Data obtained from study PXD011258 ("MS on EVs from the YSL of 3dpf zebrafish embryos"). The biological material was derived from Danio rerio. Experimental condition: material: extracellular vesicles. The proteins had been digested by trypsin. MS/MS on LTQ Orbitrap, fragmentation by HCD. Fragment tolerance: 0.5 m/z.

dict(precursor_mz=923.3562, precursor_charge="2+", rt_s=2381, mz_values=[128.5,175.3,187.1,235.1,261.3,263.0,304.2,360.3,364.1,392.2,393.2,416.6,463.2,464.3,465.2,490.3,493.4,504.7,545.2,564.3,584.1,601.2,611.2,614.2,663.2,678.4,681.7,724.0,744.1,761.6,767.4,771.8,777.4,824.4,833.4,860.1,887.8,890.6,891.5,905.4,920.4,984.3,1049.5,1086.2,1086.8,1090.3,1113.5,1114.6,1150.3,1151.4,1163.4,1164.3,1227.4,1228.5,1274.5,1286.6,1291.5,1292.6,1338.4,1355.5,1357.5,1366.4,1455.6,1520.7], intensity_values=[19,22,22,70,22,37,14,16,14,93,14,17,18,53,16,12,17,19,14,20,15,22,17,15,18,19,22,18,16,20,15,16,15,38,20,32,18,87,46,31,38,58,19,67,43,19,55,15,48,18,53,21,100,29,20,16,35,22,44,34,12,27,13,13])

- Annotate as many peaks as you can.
  y(9) 1227.4
b(3) 392.2
a(2) 235.1
y(7) 984.3
y(8) 1113.5
y(3) 464.3
y(6) 824.4
b(2) 263.0
y(10) 1355.5
y(9) isotope 1228.5
b(5)-H2O 601.2
y(1) 175.3
y(10) 2+ 678.4
a(4) 463.2
y(3) isotope 465.2
y(8) isotope 1114.6
b(3) isotope 393.2
y(2) 304.2
a(3) 364.1

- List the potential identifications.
  MMEVQNEC[+57.0215]M[+15.9949]NVC[+57.0215]ER (99%)

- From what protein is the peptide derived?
  Beta-crystallin B1 (crybb1, Q6DGZ8), residues 55 to 68.

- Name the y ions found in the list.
  y1, y2, y3, y6, y7, y8, y9 and y10.

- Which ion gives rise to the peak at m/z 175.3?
  m/z 175.3, ion y(1), the last residue (R), charge 1+.

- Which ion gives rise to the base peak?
  The signal at m/z 1227.4 corresponds to y(9), namely the last 9 residues (NECMNVCER), charge 1+.